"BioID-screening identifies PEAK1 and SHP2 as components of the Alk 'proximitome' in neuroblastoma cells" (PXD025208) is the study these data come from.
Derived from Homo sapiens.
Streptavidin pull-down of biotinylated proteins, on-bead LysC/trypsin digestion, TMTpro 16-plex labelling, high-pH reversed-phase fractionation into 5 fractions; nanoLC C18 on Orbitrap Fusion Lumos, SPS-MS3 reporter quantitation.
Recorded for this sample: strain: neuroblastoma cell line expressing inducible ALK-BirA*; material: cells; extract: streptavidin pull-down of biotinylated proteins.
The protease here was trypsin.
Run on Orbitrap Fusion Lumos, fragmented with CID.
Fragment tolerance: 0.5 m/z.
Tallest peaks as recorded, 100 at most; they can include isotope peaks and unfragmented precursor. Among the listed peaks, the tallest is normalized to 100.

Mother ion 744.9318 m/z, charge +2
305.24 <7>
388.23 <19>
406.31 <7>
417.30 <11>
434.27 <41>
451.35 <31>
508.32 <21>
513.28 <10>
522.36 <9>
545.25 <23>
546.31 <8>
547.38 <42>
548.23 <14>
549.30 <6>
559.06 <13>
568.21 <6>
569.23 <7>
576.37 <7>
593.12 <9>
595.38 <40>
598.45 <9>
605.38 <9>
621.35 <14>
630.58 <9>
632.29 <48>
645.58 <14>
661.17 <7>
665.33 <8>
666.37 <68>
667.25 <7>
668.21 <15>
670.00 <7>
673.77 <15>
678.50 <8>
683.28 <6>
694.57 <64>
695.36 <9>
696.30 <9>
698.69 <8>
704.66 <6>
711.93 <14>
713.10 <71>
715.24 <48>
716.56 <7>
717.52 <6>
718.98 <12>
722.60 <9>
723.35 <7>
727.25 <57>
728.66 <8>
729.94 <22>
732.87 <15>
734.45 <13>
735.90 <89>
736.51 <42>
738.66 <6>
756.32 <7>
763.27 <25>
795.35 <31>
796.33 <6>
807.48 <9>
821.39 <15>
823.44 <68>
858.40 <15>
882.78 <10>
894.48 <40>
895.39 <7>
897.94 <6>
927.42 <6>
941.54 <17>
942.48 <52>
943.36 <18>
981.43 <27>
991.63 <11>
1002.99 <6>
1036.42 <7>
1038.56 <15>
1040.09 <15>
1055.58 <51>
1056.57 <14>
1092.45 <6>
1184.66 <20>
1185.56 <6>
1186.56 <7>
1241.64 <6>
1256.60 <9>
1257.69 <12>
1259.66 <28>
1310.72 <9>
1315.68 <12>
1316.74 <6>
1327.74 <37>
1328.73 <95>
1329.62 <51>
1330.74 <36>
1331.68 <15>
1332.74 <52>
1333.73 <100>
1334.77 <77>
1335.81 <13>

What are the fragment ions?
451.35 y1+ +K(+304.21) | 795.35 y4+ +EQS | 942.48 y5+ +F | 1055.58 y6+ +L | 434.27 b1+ +(+304.21)-E | 547.38 b2+ +L | 823.44 b4+ +FE | 1038.56 b6+ +QS | 406.31 a1+ | 666.37 y3+ or a3+ | 735.90 precursor-H2O++ | 548.23 b2+ iso1 | 796.33 y4+ iso1 | 943.36 y5+ iso1 | 1056.57 y6+ iso1

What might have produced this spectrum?
(+304.21)-ELFEQSK(+304.21)
Match confidence: 0.85
Could also be: none close

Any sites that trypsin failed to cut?
No.

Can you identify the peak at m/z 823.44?
Peak at m/z 823.44, assigned b4+: the first 4 residues (ELFE), charge 1+.